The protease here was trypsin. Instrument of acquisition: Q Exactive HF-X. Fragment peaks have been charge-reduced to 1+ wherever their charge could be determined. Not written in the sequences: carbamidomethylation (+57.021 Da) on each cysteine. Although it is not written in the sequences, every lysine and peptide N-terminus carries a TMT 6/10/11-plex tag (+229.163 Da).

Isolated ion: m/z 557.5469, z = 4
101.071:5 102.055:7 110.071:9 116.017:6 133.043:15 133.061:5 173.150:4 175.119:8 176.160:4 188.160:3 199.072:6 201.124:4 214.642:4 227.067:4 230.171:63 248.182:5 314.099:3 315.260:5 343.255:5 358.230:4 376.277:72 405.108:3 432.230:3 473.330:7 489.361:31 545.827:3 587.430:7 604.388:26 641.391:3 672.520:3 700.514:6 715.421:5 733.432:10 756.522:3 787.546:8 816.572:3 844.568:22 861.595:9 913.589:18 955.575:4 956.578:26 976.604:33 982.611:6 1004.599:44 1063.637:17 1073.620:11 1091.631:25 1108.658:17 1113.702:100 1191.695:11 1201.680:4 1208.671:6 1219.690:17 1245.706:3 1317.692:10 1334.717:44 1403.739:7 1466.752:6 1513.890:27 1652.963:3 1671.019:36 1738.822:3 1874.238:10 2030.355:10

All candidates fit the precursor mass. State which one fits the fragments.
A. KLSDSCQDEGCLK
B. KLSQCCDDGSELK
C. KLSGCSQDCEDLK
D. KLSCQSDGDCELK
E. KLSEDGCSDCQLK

Candidate C. Number of matched b and y ions: 6 for A, 6 for B, 13 for C, 7 for D and 6 for E.

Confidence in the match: confident, 99%
Assignments: 101.07 imm Q, 102.06 imm E, 133.04 imm C(cam), 230.17 intact tag, 376.28 y1, 405.11 int DCE, 489.36 y2, 587.43 b1, 604.39 y3, 672.52 a2, 700.51 b2, 715.42 y4-H2O, 733.43 y4, 787.55 b3, 816.57 a4, 844.57 b4, 976.60 a5, 1004.60 b5, 1063.64 a6, 1073.62 b6-H2O, 1091.63 b6, 1191.70 a7, 1201.68 b7-H2O, 1219.69 b7, 1317.69 b8-NH3, 1334.72 b8, 1738.82 b11